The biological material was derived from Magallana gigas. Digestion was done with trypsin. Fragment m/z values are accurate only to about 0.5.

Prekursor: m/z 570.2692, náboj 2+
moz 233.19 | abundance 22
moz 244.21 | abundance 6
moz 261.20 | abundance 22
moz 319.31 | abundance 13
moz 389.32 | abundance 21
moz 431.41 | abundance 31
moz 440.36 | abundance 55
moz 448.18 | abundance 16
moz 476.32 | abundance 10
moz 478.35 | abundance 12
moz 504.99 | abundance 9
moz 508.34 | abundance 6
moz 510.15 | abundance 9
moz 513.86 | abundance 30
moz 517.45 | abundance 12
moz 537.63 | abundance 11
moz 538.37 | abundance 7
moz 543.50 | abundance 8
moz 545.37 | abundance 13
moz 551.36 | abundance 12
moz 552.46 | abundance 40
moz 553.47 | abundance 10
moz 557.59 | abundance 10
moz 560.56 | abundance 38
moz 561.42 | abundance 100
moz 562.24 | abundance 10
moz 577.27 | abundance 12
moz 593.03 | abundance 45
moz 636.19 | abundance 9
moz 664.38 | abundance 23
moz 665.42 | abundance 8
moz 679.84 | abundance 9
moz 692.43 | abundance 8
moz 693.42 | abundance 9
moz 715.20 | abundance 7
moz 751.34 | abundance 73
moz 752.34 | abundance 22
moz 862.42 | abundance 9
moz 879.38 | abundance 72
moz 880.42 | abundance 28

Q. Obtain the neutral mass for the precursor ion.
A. 1138.524 Da; that is (m/z − 1.00728) times 2.

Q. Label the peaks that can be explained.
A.
m/z 233.19: a2
m/z 261.20: b2
m/z 319.31: y3
m/z 389.32: b3
m/z 440.36: y8++
m/z 448.18: y4
m/z 476.32: b4
m/z 513.86: y9++
m/z 545.37: b5-H2O
m/z 561.42: precursor-H2O++
m/z 577.27: y5
m/z 664.38: y6
m/z 665.42: y6 M+1
m/z 692.43: b6
m/z 751.34: y7
m/z 752.34: y7 M+1
m/z 862.42: y8-NH3
m/z 879.38: y8
m/z 880.42: y8 M+1

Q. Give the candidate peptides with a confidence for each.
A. IFQSSEEGSR (prob. 99%)

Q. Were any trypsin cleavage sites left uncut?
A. Zero missed sites.